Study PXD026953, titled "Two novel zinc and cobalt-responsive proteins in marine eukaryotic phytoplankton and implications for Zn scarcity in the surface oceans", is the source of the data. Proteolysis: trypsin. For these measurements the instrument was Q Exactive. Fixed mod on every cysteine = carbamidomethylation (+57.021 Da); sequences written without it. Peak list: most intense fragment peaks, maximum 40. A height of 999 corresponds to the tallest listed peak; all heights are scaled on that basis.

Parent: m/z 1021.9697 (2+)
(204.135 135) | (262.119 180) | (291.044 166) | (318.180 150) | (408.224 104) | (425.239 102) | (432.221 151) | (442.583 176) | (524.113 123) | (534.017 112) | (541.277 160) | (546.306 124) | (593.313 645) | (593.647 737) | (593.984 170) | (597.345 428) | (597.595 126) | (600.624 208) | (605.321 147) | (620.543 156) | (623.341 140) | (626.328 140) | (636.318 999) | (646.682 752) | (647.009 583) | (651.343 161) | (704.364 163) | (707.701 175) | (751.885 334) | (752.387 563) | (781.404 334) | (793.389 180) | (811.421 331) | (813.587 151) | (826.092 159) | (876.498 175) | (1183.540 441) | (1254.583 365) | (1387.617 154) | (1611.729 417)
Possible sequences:
  VAFNPEMAGEVFDPMGFGK, 90%
PTMs: none
Molecular formula: C93H135N21O27S2
Monoisotopic mass: 2041.9278 Da
Share of listed intensity explained: 27%
Backbone bonds with an ion: 7 of 18
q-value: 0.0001
Source protein: Fucoxanthin chlorophyll a/c light-harvesting protein (Lhcr10, B8C2Y4)
Protein positions: 44-62
Precursor neutral mass: 2041.925 Da
Residues whose order the peaks leave open: V1-F3, P5-M7, G9-D13, P14-M15, G16-F17, G18-K19
Peak identities: y2 at 204.14 | internal-GFG at 262.12 | b3 at 318.18 | y4 at 408.22 | b4 at 432.22 | y6 at 636.32 | y11 at 1183.54 | y12 at 1254.58 | y15 at 1611.73